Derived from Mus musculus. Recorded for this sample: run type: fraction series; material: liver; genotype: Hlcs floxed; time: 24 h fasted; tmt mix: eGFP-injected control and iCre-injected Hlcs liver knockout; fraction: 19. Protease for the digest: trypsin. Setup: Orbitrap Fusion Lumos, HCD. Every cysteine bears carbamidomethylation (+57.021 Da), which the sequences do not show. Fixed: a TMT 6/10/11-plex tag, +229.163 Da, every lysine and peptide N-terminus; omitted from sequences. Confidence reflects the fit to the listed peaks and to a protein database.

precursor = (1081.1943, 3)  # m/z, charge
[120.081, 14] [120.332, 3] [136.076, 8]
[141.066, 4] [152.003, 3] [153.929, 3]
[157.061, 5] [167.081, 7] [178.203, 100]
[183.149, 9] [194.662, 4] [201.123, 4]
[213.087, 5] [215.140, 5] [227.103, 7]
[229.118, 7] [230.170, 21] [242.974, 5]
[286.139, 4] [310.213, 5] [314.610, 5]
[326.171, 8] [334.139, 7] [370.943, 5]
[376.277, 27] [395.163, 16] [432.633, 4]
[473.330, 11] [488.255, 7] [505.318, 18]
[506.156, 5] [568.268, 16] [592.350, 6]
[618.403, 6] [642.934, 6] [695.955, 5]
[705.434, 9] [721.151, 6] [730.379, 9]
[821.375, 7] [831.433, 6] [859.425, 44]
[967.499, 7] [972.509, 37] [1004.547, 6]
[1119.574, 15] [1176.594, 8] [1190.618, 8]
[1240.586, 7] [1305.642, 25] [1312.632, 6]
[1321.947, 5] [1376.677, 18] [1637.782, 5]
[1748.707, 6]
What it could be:
#1 EELEELFADAPSLGAEAGDTDM[+15.9949]SIEK | confident
Formula: C133[13C]8H223N29[15N]2O53S; Mass error: -0.8 ppm; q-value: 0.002
Interpreted peaks:
[120.081, 14](Imm-F) [120.332, 3](n/a) [136.076, 8](n/a)
[141.066, 4](n/a) [152.003, 3](n/a) [153.929, 3](n/a)
[157.061, 5](n/a) [167.081, 7](n/a) [178.203, 100](n/a)
[183.149, 9](n/a) [194.662, 4](n/a) [201.123, 4](SL internal)
[213.087, 5](n/a) [215.140, 5](n/a) [227.103, 7](n/a)
[229.118, 7](n/a) [230.170, 21](tag ion) [242.974, 5](n/a)
[286.139, 4](n/a) [310.213, 5](n/a) [314.610, 5](n/a)
[326.171, 8](n/a) [334.139, 7](FAD internal) [370.943, 5](n/a)
[376.277, 27](y1) [395.163, 16](n/a) [432.633, 4](n/a)
[473.330, 11](n/a) [488.255, 7](b2) [505.318, 18](y2)
[506.156, 5](n/a) [568.268, 16](n/a) [592.350, 6](n/a)
[618.403, 6](y3) [642.934, 6](n/a) [695.955, 5](n/a)
[705.434, 9](y4) [721.151, 6](n/a) [730.379, 9](b4)
[821.375, 7](n/a) [831.433, 6](a5) [859.425, 44](b5)
[967.499, 7](y6) [972.509, 37](b6) [1004.547, 6](y7-64)
[1119.574, 15](b7) [1176.594, 8](y9-64) [1190.618, 8](b8)
[1240.586, 7](y9) [1305.642, 25](b9) [1312.632, 6](n/a)
[1321.947, 5](n/a) [1376.677, 18](b10) [1637.782, 5](n/a)
[1748.707, 6](n/a)